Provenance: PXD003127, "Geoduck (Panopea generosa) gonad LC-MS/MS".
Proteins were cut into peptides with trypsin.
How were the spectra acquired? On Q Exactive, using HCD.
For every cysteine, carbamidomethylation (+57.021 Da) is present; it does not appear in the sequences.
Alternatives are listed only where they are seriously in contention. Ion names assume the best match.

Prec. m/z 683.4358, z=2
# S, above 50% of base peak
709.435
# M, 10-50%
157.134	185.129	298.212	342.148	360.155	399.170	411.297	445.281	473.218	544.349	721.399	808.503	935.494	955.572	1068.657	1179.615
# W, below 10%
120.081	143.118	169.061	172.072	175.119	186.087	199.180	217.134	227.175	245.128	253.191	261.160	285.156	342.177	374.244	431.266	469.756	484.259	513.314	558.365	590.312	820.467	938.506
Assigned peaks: y1 at 175.119, y4 at 513.314, y6 at 709.435, y7 at 808.503, y8 at 955.572, y9 at 1068.657, b2 at 185.129, b3 at 298.212, b4 at 411.297, b5 at 558.365, a2 at 157.134, int(II-CO) at 199.180, int(II) at 227.175, int(IF) at 261.160, int(IIF) at 374.244, F immonium at 120.081
Candidate peptides:
1) AIIIFVPVPQLR [near certain, 99%]
Backbone bonds with an ion: 7 of 11
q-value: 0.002
Residues whose order the peaks leave open: A1-I2, P7-V8, P9-L11